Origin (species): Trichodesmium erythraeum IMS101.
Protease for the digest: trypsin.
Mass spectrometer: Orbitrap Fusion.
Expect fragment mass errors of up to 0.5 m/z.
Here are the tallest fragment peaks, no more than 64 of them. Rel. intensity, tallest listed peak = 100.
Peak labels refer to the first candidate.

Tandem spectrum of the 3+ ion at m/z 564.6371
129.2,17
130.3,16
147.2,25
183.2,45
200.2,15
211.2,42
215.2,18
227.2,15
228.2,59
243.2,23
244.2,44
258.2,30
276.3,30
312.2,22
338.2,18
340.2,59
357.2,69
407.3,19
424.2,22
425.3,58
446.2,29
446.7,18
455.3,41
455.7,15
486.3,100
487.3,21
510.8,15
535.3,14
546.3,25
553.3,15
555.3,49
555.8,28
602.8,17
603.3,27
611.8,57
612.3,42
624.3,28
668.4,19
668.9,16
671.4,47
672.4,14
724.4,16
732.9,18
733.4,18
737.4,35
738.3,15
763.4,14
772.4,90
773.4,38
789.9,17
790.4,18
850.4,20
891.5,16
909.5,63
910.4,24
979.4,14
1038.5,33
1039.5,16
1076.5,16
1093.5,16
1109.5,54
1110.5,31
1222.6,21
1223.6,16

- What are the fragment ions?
  m/z 147.2: y1
m/z 276.3: y2
m/z 486.3: y4
m/z 671.4: y6
m/z 772.4: y7
m/z 909.5: y8
m/z 455.3: y8 2+
m/z 1038.5: y9
m/z 1109.5: y10
m/z 555.3: y10 2+
m/z 1222.6: y11
m/z 611.8: y11 2+
m/z 668.4: y12 2+
m/z 732.9: y13 2+
m/z 790.4: y14 2+
m/z 228.2: b2
m/z 357.2: b3
m/z 129.2: y1-H2O
m/z 891.5: y8-H2O
m/z 546.3: y10-H2O 2+
m/z 602.8: y11-H2O 2+
m/z 200.2: a2
m/z 446.2: y12 3+ or y8-H2O 2+
m/z 487.3: y4 isotope
m/z 672.4: y6 isotope
m/z 910.4: y8 isotope
m/z 1039.5: y9 isotope
m/z 1110.5: y10 isotope
m/z 1223.6: y11 isotope

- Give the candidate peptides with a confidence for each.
  LNELLAEHTGQPLEK, high